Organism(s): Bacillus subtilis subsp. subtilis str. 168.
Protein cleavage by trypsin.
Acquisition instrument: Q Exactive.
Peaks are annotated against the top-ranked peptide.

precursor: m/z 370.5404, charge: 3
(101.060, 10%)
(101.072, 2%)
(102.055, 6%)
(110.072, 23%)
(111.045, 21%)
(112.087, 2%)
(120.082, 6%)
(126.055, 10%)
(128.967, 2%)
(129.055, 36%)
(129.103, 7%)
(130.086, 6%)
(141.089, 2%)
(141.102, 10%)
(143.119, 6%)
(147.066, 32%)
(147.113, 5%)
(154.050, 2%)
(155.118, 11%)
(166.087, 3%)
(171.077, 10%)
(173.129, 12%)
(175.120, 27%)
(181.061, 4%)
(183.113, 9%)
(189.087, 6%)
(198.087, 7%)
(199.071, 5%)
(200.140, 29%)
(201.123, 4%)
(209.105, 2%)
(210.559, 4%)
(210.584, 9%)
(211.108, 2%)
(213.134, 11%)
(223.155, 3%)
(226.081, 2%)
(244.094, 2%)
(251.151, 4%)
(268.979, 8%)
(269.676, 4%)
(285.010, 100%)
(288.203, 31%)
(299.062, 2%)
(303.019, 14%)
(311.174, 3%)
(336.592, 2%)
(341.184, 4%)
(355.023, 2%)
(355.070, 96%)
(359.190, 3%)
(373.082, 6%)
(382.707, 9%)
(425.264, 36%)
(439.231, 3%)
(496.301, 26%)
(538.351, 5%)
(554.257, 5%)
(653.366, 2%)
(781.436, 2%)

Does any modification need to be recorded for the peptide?
Nope.

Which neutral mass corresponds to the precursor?
1108.599 Da, where the mass equals 3 times (m/z − 1.00728).

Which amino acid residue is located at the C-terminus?
Arginine (R).

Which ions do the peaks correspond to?
175.120,y1 +R
288.203,y2 +I
425.264,y3 +H
213.134,y3(2+)
538.351,y4 +I
269.676,y4(2+)
653.366,y5 +D
781.436,y6 +Q
382.707,y6-NH3(2+)
198.087,b2-H2O
199.071,b2-NH3
311.174,b3-H2O
439.231,b4-H2O
554.257,b5-H2O
101.072,a1
110.072,Imm-H
112.087,Imm-R-NH3

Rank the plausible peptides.
QSIQDIHIR
ID confidence: secure, 99%

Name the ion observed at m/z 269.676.
m/z 269.676, ion y4(2+), the last 4 residues (IHIR), charge 2+.

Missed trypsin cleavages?
There are none.

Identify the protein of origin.
Uncharacterized protein YxeC (yxeC, P54942), residues 121 to 129.